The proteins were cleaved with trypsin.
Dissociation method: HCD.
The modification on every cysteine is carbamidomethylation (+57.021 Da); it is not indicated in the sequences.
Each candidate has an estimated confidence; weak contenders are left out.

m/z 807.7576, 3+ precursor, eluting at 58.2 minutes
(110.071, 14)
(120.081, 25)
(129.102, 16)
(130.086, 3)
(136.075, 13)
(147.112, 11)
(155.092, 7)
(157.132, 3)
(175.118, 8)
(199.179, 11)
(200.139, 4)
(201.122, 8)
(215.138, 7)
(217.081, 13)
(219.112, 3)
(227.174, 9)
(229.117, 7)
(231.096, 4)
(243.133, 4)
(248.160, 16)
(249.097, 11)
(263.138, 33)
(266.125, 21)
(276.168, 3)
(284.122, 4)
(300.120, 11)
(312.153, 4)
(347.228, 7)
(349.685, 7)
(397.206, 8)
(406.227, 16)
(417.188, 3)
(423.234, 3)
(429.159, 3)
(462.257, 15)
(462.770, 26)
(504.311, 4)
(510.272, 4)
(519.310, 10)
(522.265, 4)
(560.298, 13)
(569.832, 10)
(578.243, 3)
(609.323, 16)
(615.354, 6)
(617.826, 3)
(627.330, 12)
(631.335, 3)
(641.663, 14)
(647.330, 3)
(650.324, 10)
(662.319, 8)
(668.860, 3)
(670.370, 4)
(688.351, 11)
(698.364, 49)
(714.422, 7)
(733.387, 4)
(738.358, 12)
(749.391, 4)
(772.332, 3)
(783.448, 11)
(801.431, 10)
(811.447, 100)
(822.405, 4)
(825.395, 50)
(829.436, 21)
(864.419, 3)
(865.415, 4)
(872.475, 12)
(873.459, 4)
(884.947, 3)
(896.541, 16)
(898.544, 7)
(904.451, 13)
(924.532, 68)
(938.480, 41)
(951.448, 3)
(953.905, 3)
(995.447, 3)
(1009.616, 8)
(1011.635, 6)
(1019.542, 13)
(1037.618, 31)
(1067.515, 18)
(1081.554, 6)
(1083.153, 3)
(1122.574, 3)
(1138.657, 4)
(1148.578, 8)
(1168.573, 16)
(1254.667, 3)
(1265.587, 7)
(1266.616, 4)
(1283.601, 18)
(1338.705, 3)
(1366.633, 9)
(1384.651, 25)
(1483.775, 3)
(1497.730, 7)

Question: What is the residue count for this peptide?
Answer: Peptide length = 21 residues.

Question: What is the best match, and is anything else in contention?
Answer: RMEPIAIIITDTEISEFDVTK
Probability: 99%

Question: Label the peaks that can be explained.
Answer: b7 (811.45), b8 (924.53), y7 (825.40), b6 (698.36), y8 (938.48), b9 (1037.62), b8^2 (462.77), y12 (1384.65), imm. F (120.08), y11 (1283.60), y9 (1067.52), b7^2 (406.23), y1-H2O (129.10), y5 (609.32), y2 (248.16), a8 (896.54), y10 (1168.57), y4 (462.26), int(TD) (217.08), b5 (627.33), y6 (738.36), a7 (783.45), y1 (147.11), int(II-CO) (199.18), b10^2 (569.83), b9^2 (519.31), int(II) (227.17), y12-H2O (1366.63), a9 (1009.62), int(IS) (201.12), int(IT) (215.14), y3 (347.23), b6^2 (349.69), y13 (1497.73), y11-H2O (1265.59), b13-H2O^2 (733.39), b10 (1138.66), int(EI) (243.13), int(TE) (231.10), a6 (670.37), b13 (1483.78), y1-NH3 (130.09), b3 (417.19), b12-H2O^2 (668.86)

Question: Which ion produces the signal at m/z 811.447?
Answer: Ion b7 is the peak at m/z 811.447: the first 7 residues (RMEPIAI), charge 1+.

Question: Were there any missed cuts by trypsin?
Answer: Yes, 1; the enzyme did not cut after R1.

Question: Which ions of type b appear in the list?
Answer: b3, b5, b6, b7, b8, b9, b10 and b13.

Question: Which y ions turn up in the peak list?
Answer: y1, y2, y3, y4, y5, y6, y7, y8, y9, y10, y11, y12 and y13.